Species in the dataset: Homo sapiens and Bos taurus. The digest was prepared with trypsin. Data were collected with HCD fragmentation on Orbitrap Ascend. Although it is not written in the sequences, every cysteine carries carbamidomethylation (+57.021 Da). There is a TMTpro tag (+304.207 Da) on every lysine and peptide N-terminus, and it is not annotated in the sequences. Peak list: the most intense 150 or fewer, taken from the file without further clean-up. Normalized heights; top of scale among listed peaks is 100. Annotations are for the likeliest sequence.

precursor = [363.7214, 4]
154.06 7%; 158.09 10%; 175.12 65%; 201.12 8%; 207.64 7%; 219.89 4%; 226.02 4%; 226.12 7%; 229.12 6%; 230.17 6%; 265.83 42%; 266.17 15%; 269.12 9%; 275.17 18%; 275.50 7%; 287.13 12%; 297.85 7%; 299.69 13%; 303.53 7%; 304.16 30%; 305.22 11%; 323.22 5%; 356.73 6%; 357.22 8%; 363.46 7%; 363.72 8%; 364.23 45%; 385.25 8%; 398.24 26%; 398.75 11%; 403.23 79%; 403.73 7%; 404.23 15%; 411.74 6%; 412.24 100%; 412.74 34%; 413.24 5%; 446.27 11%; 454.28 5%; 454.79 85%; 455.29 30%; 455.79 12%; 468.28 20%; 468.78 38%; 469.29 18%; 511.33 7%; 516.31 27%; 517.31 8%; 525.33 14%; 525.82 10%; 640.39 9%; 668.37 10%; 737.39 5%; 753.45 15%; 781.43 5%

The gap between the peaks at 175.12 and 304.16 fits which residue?
The gap is 129.04, which matches glutamate (E), residue mass 129.04.

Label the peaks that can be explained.
175.12 y1+; 304.16 y2+; 403.23 y3+; 516.31 y4+; 299.69 b2++; 412.24 b4++; 275.17 b4+++; 468.78 b5++; 525.33 b6++; 158.09 y1-NH3+; 287.13 y2-NH3+; 363.72 precursor++++; 275.50 b4+++ isotope; 404.23 y3+ isotope; 412.74 b4++ isotope; 469.29 b5++ isotope; 517.31 y4+ isotope

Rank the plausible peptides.
  HRPQLLVER | very strong, 99%

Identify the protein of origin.
Glutamine--tRNA ligase (QARS1, P47897, Homo sapiens), residues 133 to 141.

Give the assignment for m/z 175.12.
Peak m/z 175.12 -> y1+: the last residue (R), charge 1+.

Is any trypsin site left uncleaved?
Missed cleavages: none.